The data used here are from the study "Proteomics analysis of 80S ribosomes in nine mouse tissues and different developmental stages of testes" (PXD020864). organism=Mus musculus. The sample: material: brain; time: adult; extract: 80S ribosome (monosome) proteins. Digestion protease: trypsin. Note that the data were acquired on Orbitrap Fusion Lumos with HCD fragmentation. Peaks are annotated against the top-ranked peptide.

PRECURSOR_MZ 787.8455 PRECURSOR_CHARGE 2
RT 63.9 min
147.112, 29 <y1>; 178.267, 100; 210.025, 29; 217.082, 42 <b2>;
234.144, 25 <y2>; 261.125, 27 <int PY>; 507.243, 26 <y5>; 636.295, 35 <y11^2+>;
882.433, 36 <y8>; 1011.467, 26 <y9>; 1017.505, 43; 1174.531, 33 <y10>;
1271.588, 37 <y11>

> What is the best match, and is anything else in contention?
  SESPYEDFLSADSK - 99%

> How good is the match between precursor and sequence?
Computed m/z 787.8465, giving -1.2 ppm error.

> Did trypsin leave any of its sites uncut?
No missed sites.

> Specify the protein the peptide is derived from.
Microtubule-associated protein 1B (Map1b, P14873), residues 1401 to 1414.